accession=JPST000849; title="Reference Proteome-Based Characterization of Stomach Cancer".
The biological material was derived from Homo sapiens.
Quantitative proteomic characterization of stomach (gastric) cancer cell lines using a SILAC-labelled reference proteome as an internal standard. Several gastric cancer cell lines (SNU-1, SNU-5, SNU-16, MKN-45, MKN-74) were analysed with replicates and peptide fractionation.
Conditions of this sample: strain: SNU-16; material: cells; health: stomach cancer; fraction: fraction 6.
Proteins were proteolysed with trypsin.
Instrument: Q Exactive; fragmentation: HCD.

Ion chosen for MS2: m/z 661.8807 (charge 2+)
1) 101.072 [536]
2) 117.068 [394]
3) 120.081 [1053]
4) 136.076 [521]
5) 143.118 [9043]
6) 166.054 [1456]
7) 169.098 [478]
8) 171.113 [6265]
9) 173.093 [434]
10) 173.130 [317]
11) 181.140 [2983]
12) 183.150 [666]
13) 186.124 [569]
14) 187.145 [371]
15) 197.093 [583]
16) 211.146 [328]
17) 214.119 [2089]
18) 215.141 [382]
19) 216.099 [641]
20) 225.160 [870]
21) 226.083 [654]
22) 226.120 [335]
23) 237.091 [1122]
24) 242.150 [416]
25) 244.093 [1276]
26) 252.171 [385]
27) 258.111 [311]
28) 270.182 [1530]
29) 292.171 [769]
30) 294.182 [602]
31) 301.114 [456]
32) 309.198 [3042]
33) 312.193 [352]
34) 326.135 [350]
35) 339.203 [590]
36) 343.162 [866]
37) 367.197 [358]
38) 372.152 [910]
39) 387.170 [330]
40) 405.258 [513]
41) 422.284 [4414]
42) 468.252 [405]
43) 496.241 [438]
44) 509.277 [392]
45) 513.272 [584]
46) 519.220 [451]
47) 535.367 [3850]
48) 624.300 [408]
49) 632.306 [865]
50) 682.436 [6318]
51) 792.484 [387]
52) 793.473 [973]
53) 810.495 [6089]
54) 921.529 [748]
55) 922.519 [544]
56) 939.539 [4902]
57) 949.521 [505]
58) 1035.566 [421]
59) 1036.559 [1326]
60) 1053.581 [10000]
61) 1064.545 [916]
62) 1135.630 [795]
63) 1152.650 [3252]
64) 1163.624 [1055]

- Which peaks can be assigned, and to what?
  101.072	immonium Q
120.081	immonium F
143.118	a2
171.113	b2
181.140	y1
186.124	int. VN-CO
214.119	int. VN
216.099	int. NE-CO
226.083	int. NE-H2O
242.150	int. LQ
244.093	int. NE
252.171	b3-H2O
258.111	int. EQ
270.182	b3
292.171	y2-NH3
309.198	y2
343.162	int. VNE
367.197	b4-NH3
372.152	int. NEQ
405.258	y3-NH3
422.284	y3
496.241	b5-NH3
513.272	b5
519.220	int. NEQF
535.367	y4
624.300	b6-NH3
682.436	y5
793.473	y6-NH3
810.495	y6
921.529	y7-H2O
922.519	y7-NH3
939.539	y7
1035.566	y8-H2O
1036.559	y8-NH3
1053.581	y8
1135.630	y9-NH3
1152.650	y9

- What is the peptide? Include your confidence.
  GIVNEQFLLQR(+6) (confident)

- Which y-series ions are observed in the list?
  y1, y2, y3, y4, y5, y6, y7, y8 and y9.

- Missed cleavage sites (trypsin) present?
  Count: 0.